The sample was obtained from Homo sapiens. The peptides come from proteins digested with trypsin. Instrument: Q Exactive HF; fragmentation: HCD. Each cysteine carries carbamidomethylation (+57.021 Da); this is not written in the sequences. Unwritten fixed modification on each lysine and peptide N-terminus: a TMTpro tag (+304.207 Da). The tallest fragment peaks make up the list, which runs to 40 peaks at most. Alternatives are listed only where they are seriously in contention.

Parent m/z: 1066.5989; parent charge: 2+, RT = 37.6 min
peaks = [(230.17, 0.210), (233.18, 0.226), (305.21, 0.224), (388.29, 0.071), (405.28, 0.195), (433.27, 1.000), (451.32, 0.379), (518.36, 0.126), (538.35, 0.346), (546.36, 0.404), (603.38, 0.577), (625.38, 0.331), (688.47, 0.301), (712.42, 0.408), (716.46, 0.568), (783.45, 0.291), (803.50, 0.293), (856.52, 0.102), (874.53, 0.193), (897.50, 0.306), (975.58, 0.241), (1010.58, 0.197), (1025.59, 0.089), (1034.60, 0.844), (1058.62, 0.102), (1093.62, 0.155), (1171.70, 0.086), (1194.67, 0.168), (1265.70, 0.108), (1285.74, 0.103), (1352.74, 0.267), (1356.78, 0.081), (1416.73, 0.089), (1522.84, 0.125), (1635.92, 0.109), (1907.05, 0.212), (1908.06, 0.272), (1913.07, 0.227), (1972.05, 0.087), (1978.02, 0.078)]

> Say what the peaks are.
305.21 [intact tag], 405.28 [a(1)], 433.27 [b(1)], 451.32 [y(1)], 518.36 [a(2)], 538.35 [y(2)], 546.36 [b(2)], 603.38 [b(3)], 625.38 [y(3)], 688.47 [a(4)], 712.42 [y(4)], 716.46 [b(4)], 783.45 [y(5)], 803.50 [b(5)], 856.52 [b(6)-H2O], 874.53 [b(6)], 897.50 [y(6)], 975.58 [b(7)], 1010.58 [y(7)], 1034.60 [precursor-CH4SO++], 1058.62 [b(8)-CH4SO], 1093.62 [y(8)-CH4SO], 1171.70 [b(9)-CH4SO], 1194.67 [y(9)-CH4SO], 1265.70 [y(10)-CH4SO], 1285.74 [b(10)-CH4SO], 1352.74 [y(11)-CH4SO], 1356.78 [b(11)-CH4SO], 1416.73 [y(11)], 1522.84 [y(13)-CH4SO], 1635.92 [y(14)-CH4SO]

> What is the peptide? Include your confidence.
QLGISATM(+15.99)LNASSSK, high, 99%

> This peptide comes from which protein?
ATP-dependent DNA helicase Q1 (RECQL, P46063), residues 153 to 167.

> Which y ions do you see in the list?
y1, y2, y3, y4, y5, y6, y7 and y11.